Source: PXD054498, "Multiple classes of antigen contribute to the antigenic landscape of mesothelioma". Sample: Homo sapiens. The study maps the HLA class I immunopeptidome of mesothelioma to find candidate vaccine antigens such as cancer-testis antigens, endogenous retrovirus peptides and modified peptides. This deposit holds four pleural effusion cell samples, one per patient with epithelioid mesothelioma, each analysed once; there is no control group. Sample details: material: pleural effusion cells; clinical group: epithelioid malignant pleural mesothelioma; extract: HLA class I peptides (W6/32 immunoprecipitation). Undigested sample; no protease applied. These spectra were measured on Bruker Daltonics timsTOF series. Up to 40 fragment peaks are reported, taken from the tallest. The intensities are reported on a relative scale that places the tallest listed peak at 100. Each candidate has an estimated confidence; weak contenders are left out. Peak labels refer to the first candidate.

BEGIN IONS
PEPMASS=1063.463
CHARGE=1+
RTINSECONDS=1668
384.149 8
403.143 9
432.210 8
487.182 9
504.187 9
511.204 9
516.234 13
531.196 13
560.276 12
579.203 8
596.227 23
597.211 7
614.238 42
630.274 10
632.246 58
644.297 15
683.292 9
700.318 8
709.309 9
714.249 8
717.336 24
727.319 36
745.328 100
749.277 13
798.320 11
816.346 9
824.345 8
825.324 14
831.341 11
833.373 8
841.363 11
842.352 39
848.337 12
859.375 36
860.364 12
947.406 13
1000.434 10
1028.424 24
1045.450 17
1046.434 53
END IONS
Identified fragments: y4 = 560.276; y7 +GDT = 833.373; b4 = 403.143; b5 +T = 504.187; b6 +Q = 632.246; b7 +L = 745.328; b8 +N = 859.375; y5-NH3 = 644.297; y7-NH3 = 816.346; b6-H2O = 614.238; b7-H2O = 727.319; b8-H2O = 841.363; b8-NH3 = 842.352; a7 = 717.336; prec-H2O = 1045.450; prec-NH3 = 1046.434; b8 isotope = 860.364
Match: TEGDTQLNW
P(correct): 99%
Share of listed intensity explained: 65% | Bond coverage: 6 of 8 | From protein: Twisted gastrulation protein homolog 1 (TWSG1, Q9GZX9) | Protein positions: 108-116 | Neutral mass: 1062.456 Da